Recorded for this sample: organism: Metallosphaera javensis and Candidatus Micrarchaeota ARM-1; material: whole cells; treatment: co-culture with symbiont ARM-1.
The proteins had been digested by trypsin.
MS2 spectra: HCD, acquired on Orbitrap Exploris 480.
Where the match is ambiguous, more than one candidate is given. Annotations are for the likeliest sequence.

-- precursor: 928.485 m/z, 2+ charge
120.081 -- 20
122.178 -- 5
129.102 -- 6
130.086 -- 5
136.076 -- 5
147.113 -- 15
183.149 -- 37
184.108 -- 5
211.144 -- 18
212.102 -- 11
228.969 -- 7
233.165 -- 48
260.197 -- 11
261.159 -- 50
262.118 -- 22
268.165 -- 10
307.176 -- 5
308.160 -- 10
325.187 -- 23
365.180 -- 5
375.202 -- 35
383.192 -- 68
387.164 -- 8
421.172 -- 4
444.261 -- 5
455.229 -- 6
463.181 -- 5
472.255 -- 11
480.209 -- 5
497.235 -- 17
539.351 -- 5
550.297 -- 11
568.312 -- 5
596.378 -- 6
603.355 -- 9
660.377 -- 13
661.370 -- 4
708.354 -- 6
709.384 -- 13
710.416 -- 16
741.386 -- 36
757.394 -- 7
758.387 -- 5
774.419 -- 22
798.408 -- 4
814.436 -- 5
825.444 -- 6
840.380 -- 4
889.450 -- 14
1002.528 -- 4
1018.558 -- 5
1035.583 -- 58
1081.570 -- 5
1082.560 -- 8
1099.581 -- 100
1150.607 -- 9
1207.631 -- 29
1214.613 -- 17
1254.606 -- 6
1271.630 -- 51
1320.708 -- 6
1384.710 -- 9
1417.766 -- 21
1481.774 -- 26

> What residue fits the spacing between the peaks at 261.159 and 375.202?
Spacing 114.043 -> asparagine (N), residue mass 114.043.

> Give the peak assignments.
147.113 [y1 +K], 260.197 [y2 +I], 603.355 [y5 +PM[Oxidation]V], 660.377 [y6 +G], 774.419 [y7 +N], 889.450 [y8 +D], 1002.528 [y9 +L], 1099.581 [y10 +P], 550.297 [y10++], 1214.613 [y11 +D], 1271.630 [y12 +G], 1384.710 [y13 +L], 1481.774 [y14 +P], 741.386 [y14++], 798.408 [y15++ +N], 261.159 [b2 +IF], 375.202 [b3 +N], 472.255 [b4 +P], 757.394 [b7 +LGD], 1082.560 [b10 +PLD], 129.102 [y1-H2O], 130.086 [y1-NH3], 596.378 [y6-CH4SO], 710.416 [y7-CH4SO], 825.444 [y8-CH4SO], 1035.583 [y10-CH4SO], 1081.570 [y10-H2O], 1150.607 [y11-CH4SO], 1207.631 [y12-CH4SO], 1254.606 [y12-NH3], 1320.708 [y13-CH4SO], 1417.766 [y14-CH4SO], 709.384 [y14-CH4SO++], 455.229 [b4-NH3], 568.312 [b5-NH3], 233.165 [a2], 444.261 [a4], 183.149 [int(PL-CO)], 184.108 [int(NP-CO)], 211.144 [int(PL)], 212.102 [int(NP)], 262.118 [int(FN)], 268.165 [int(PLG)], 325.187 [int(NPL)], 383.192 [int(PLGD)], 497.235 [int(PLDNG)], 120.081 [imm(F)]

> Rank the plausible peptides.
* IFNPLGDPLDNGPM[Oxidation]VIK - 0.99

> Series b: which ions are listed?
b2, b3, b4, b7 and b10.

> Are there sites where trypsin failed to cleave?
No site was missed.

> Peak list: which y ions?
y1, y2, y5, y6, y7, y8, y9, y10, y11, y12, y13, y14 and y15.